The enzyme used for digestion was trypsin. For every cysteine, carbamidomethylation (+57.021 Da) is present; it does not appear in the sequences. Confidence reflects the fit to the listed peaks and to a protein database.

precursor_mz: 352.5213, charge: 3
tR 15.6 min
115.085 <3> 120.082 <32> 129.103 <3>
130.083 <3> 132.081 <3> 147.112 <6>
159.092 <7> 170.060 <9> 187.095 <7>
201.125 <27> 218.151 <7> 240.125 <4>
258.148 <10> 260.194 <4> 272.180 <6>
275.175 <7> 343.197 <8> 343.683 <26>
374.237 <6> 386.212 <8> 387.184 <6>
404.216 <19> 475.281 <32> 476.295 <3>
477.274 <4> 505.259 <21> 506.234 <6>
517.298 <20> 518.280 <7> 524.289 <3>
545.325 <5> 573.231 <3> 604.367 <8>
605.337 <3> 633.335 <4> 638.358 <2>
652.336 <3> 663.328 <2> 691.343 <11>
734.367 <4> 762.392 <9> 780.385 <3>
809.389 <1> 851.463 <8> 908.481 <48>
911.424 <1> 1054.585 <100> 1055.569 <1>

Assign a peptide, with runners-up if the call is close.
FGGRPHWAK
Assignment confidence: high

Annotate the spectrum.
120.082 → Imm-F
129.103 → y1-H2O
130.083 → y1-NH3
147.112 → y1
159.092 → Imm-W
201.125 → y2-NH3
218.151 → y2
258.148 → b5²⁺
404.216 → y3
638.358 → y5
652.336 → b6
851.463 → y7
908.481 → y8
1055.569 → prec

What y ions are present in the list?
y1, y2, y3, y5, y7 and y8.

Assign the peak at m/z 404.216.
The peak at m/z 404.216 belongs to y3, i.e. the last 3 residues (WAK), charge 1+.